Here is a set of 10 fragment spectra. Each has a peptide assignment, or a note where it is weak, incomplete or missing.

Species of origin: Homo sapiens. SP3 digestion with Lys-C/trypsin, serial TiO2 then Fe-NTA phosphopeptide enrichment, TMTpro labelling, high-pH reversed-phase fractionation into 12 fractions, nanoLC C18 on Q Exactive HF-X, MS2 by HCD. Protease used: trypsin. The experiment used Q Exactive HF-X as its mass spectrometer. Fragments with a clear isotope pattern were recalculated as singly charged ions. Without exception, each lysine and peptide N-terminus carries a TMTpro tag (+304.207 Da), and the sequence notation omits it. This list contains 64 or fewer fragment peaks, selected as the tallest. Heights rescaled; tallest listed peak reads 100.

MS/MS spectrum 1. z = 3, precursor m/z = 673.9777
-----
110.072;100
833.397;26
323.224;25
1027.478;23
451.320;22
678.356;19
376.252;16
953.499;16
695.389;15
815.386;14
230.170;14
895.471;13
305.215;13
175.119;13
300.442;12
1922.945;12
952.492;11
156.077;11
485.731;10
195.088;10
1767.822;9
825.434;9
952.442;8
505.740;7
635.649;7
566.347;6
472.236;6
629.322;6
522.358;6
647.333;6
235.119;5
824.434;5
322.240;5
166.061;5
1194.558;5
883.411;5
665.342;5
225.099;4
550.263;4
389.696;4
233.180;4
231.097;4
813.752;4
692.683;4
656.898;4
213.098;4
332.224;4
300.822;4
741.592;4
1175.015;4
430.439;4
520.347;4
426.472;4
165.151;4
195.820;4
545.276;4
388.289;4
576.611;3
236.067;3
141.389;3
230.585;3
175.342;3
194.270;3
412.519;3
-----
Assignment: ASS(+79.97)DADHGAEEDK
Confidence: 0.65
Lower-ranked matches: AS(+79.97)SDADHGAEEDK, 0.35
Same sequence; the site is what is uncertain.
Assigned peaks (top candidate): H immonium 110.072, internal HG 195.088, tag ion 305.215, b1 376.252, y1 451.320, b7-H3PO4^2 485.731, y7^2 545.276, y2 566.347, b4-H3PO4 647.333, y3 695.389, y4 824.434, b6-H3PO4 833.397, y5 895.471, y6 952.492, b8-H3PO4 1027.478

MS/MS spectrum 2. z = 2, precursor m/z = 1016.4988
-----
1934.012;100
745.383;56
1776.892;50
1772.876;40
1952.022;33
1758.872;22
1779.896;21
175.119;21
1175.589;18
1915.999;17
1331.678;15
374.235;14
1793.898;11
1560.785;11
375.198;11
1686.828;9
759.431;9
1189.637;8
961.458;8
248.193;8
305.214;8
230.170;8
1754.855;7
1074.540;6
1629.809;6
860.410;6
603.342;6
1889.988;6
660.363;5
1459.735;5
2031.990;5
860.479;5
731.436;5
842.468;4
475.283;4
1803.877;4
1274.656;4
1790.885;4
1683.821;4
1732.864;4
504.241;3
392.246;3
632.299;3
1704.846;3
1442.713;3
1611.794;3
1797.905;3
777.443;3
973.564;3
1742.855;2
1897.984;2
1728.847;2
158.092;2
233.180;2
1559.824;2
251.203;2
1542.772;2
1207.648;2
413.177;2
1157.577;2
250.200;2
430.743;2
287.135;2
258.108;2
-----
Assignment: S(+79.97)TQGVTLTDLQEAER
Confidence: 0.85
Lower-ranked matches: ST(+79.97)QGVTLTDLQEAER, 0.10
Same sequence; the site is what is uncertain.
Assigned peaks (top candidate): y1-NH3 158.092, y1 175.119, y2-NH3 287.135, tag ion 305.214, y3 375.198, b2-H3PO4 475.283, y4 504.241, b3-H3PO4 603.342, y5 632.299, b4-H3PO4 660.363, y6 745.383, b5-H3PO4 759.431, y7 860.410, b6-H3PO4 860.479, y8 961.458, b7-H3PO4 973.564, y9 1074.540, y10-H2O 1157.577, y10 1175.589, b9-H3PO4 1189.637, y11 1274.656, y12 1331.678, y13-NH3 1442.713, y13 1459.735, y14-H2O 1542.772, b12-H3PO4 1559.824, y14 1560.785, b13 1728.847, prec 2031.990

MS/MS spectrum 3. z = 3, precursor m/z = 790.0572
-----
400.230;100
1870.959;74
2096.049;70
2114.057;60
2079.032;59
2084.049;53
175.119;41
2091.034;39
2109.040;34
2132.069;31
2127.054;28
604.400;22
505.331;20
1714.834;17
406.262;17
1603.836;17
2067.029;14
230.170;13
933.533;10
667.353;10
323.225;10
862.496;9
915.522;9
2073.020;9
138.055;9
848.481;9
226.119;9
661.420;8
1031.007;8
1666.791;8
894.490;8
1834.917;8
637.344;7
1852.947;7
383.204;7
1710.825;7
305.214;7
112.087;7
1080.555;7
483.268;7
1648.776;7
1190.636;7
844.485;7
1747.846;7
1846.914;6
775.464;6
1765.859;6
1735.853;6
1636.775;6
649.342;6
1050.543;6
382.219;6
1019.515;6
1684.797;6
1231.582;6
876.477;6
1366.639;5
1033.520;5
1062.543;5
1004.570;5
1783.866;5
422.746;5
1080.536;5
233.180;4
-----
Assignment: TVVGGGSAAGEGEARPST(+79.97)PQR
Confidence: 0.98
Assigned peaks: R-NH3 immonium 112.087, y1 175.119, internal PQ 226.119, tag ion 305.214, y3-H2O 382.219, y3-NH3 383.204, y3 400.230, b1 406.262, y4-H3PO4 483.268, b2 505.331, b3 604.400, b4 661.420, y6-H3PO4 667.353, b6 775.464, b7-H2O 844.485, b7 862.496, y8-H3PO4 894.490, b8-H2O 915.522, b8 933.533, b9 1004.570, y10-H3PO4 1080.555, b11 1190.636, b15 1603.836, y18-H3PO4 1666.791, y19-H3PO4 1765.859, b18-H3PO4 1870.959

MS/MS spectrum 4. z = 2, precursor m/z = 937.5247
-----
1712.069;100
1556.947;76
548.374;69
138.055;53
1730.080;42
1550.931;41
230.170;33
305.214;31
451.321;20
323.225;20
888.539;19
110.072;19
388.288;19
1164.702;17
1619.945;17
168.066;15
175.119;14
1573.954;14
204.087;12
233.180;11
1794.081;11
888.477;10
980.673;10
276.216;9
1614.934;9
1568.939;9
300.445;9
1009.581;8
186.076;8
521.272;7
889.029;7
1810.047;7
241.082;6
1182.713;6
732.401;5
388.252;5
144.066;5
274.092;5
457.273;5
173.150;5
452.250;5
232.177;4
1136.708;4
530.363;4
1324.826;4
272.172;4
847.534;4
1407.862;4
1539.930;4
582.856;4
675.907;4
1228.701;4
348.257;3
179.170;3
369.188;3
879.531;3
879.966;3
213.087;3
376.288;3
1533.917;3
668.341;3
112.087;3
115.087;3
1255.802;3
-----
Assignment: M(+15.99)S(+79.97)FQKPK
Confidence: 0.99
Assigned peaks: tag ion 305.214, y1 451.321, b1 452.250, b2-H3PO4 521.272, y2-H2O 530.363, y2 548.374, b3-H3PO4 668.341, prec-H3PO4^2 888.539, y3 980.673, b5-H3PO4 1228.701, y5 1255.802, y6-H3PO4 1324.826

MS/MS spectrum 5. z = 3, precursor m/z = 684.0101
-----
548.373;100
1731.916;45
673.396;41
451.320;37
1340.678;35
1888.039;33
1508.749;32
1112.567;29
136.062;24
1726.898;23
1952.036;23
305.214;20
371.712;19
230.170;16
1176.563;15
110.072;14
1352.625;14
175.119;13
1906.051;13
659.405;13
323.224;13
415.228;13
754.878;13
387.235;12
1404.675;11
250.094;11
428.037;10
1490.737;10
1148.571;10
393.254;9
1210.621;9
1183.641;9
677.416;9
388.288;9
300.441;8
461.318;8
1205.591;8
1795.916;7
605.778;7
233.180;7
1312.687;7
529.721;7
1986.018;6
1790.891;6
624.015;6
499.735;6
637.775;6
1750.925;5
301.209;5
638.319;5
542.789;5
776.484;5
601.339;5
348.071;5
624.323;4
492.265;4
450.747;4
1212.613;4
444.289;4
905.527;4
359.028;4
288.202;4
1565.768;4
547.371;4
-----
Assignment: RPDS(+79.97)SAM(+15.99)EVEPK
Confidence: 0.95
Assigned peaks: tag ion 305.214, b4-H3PO4^2 371.712, b5-H3PO4^2 415.228, b6-H3PO4^2 450.747, y1 451.320, b1 461.318, b6^2 499.735, y2 548.373, b8^2 637.775, b9-H3PO4^2 638.319, y3-H2O 659.405, b3 673.396, y3 677.416, y4 776.484, y5 905.527, b8-H3PO4 1176.563, y8 1210.621, b10-H3PO4 1404.675

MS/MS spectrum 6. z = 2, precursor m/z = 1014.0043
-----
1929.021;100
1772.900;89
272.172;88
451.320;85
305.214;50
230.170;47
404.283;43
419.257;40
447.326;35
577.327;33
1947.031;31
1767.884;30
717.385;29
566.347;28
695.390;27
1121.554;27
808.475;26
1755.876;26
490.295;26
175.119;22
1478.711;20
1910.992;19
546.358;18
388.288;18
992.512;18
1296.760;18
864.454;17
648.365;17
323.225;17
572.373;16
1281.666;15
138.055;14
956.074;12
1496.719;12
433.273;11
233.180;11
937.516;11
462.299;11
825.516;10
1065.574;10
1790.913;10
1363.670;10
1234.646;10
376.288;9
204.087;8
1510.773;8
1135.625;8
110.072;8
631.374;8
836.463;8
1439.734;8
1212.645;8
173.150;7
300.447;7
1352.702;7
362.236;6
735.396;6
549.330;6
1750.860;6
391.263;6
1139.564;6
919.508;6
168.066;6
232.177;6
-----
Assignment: NASAS(+79.97)FQELEDK
Confidence: 0.99
Assigned peaks: tag ion 305.214, a1 391.263, b1 419.257, y1 451.320, a2 462.299, b2 490.295, a3 549.330, y2 566.347, b3 577.327, b4 648.365, y3 695.390, b5-H3PO4 717.385, y4 808.475, b6-H3PO4 864.454, y5-H2O 919.508, y5 937.516, b7-H3PO4 992.512, y6 1065.574, b8-H3PO4 1121.554, y7 1212.645, b9-H3PO4 1234.646, y8-H3PO4 1281.666, y9-H3PO4 1352.702, y10-H3PO4 1439.734, b11-H3PO4 1478.711, y11-H3PO4 1510.773

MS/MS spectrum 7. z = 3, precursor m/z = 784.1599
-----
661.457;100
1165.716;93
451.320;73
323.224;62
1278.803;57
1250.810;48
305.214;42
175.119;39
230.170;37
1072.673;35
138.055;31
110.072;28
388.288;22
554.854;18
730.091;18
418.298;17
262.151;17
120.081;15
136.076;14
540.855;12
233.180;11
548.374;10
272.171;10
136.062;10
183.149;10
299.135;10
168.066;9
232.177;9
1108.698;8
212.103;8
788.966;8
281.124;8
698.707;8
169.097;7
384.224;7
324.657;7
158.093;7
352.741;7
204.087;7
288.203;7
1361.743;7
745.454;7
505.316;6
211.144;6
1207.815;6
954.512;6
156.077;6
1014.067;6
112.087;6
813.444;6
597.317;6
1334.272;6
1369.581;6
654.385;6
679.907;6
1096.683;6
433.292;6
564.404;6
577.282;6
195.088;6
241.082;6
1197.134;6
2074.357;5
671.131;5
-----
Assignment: GKASGVGLPGGSLPIK
Confidence: 0.99
Assigned peaks: internal PGG 212.103, internal PGGS 299.135, tag ion 305.214, b3^2 433.292, y1 451.320, b5^2 505.316, b6^2 554.854, y2 564.404, y3 661.457, b11^2 745.454, b12^2 788.966, y8 1072.673, b6 1108.698, b7 1165.716, a8 1250.810, b8 1278.803

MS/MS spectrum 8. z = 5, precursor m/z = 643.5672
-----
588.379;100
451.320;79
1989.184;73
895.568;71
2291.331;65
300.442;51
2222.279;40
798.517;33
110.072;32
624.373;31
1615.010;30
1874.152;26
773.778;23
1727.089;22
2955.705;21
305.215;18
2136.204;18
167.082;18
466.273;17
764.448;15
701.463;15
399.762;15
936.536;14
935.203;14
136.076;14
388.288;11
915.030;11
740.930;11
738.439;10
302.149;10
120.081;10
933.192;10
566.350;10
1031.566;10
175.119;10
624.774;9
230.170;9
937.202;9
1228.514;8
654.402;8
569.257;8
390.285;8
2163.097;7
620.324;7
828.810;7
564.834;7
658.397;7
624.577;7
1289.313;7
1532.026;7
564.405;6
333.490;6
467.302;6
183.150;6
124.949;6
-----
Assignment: SEKLKDLFDYS(+79.97)PPLHK
Confidence: 0.95
Assigned peaks: H immonium 110.072, F immonium 120.081, Y immonium 136.076, tag ion 305.215, y4^2 399.762, y1 451.320, y2 588.379, y3 701.463, y4 798.517, y5 895.568, b7 1727.089, b8 1874.152, b9 1989.184

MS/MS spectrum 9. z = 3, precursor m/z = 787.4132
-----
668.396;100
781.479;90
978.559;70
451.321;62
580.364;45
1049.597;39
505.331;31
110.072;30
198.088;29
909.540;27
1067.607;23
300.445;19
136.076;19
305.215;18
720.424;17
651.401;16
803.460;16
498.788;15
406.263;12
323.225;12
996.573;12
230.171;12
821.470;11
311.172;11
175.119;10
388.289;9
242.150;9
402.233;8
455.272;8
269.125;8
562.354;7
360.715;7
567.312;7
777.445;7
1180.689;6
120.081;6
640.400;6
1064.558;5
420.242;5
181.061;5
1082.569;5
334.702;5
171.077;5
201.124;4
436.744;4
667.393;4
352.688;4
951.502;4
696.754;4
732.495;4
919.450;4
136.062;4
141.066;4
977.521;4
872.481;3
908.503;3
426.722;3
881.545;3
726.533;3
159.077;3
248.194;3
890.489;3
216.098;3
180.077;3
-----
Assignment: TVYLQSALSSSTS(+79.97)AEK
Confidence: 0.95
Assigned peaks: Y immonium 136.076, internal SA-H2O 141.066, internal SA 159.077, internal QS-H2O 198.088, internal LS 201.124, internal QS 216.098, internal LQ 242.150, tag ion 305.215, y4-H3PO4^2 360.715, b1 406.263, y1 451.321, b2 505.331, y2-H2O 562.354, y2 580.364, a3 640.400, y3 651.401, b3 668.396, y4-H3PO4 720.424, b4 781.479, y5-H3PO4 821.470, a5 881.545, y6-H3PO4 908.503, b5 909.540, y5 919.450, b6-H2O 978.559, b6 996.573, b7-H2O 1049.597, b7 1067.607, y8-H3PO4 1082.569, b8 1180.689

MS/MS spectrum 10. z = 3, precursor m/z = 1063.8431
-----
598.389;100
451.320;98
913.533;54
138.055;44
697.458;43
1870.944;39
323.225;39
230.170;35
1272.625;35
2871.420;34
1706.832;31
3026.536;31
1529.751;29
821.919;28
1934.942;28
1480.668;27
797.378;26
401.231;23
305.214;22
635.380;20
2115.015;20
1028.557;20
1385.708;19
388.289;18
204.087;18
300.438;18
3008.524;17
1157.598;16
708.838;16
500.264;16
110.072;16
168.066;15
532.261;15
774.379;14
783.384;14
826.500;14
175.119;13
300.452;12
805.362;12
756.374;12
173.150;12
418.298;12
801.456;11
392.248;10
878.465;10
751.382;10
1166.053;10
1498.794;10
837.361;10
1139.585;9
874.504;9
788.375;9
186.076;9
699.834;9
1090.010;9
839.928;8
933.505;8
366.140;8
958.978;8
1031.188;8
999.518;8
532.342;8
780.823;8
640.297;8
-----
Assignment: SSRPS(+79.97)M(+15.99)DSEGGSLLLDEDSEVFK
Confidence: 0.98
Assigned peaks: tag ion 305.214, b1 392.248, b5-H3PO4^2 401.231, y1 451.320, b7-H3PO4^2 532.261, y2 598.389, b3 635.380, b9-H3PO4^2 640.297, y3 697.458, b12-H2O^2 780.823, b13-H3PO4^2 797.378, b5-H3PO4 801.456, y4 826.500, b13-H2O^2 837.361, y13^2 878.465, y5 913.533, y6 1028.557, prec-H3PO4^3 1031.188, b18-H3PO4^2 1090.010, y7-H2O 1139.585, y7 1157.598, y8 1272.625, y9 1385.708, b12-H3PO4 1480.668, y10 1498.794, b14-H3PO4 1706.832, b16-H3PO4 1934.942